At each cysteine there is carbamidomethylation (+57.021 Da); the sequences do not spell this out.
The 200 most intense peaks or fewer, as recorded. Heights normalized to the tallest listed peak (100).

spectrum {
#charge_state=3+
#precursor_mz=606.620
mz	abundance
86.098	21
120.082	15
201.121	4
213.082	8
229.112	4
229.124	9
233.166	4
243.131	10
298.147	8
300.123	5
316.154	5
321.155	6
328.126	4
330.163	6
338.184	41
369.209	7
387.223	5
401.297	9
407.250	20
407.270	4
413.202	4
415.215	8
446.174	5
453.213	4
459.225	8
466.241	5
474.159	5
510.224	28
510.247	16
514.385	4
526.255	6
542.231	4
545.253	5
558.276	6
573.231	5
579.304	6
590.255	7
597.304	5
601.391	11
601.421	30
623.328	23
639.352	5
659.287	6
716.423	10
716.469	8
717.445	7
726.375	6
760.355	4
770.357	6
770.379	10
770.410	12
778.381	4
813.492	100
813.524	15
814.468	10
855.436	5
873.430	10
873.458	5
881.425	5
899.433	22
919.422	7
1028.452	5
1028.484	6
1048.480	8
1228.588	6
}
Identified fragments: y2 = 338.184, y3 = 453.213, y4 = 510.224, y5 = 623.328, y6 = 770.379, y7 = 899.433, y8 = 1028.484, y10 = 1228.588, b6 = 590.255, b9 = 919.422, b10 = 1048.480, y2-NH3 = 321.155, y7-H2O = 881.425, b5-NH3 = 474.159, b6-NH3 = 573.231, b7-H2O = 659.287, L/I immonium = 86.098, F immonium = 120.082
Putative peptide: NGDGFVSLEEFLGDYR 0.90
Explained intensity: 33% | Bond coverage: 8 of 15 | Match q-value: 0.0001 | Protein match: Reticulocalbin-2 (RCN2, Q14257) | Location: 201-216 | Taxon: Homo sapiens | Measured neutral mass: 1816.838 Da | Order not fixed by the main ion series: N1-V6, S7-L8, Y15-R16

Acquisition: The sample comes from Homo sapiens. Deep one-shot shotgun proteome profiling of an adult human dermal fibroblast cell line using a two-meter monolithic silica C18 capillary column without prefractionation. Triplicate measurements were merged to build a customised protein database for a project on iPS cells. Proteins were subjected to digestion with trypsin. Instrument for these spectra: TripleTOF 5600.